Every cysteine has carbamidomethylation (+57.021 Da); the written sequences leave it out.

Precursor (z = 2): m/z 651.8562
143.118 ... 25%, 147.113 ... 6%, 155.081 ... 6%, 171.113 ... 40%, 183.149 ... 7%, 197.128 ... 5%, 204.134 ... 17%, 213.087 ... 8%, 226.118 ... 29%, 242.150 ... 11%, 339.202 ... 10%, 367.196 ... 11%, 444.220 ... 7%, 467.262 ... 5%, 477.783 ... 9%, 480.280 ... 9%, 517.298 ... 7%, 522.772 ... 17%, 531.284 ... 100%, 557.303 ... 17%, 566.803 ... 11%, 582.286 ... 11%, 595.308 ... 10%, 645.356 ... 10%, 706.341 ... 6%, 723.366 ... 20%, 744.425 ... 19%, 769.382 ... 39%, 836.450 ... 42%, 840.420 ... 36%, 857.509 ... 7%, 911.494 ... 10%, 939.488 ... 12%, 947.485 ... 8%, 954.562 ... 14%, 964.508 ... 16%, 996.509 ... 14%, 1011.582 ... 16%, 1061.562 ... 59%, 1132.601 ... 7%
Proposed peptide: GLAPQIQDLYGK
How sure: almost certain
Also possible: nothing close
Modifications: none | Calculated mass: 1301.6980 Da | Error: -0.1 ppm
Peak assignments:
147.113	y(1)
204.134	y(2)
367.196	y(3)
480.280	y(4)
595.308	y(5)
723.366	y(6)
836.450	y(7)
964.508	y(8)
1061.562	y(9)
531.284	y(9)^2
1132.601	y(10)
566.803	y(10)^2
171.113	b(2)
242.150	b(3)
339.202	b(4)
467.262	b(5)
706.341	y(6)-NH3
947.485	y(8)-NH3
522.772	y(9)-NH3^2
143.118	a(2)
226.118	internal-PQ
582.286	internal-PQIQD

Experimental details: The sample originates from Homo sapiens. MS/MS fragmentation: HCD.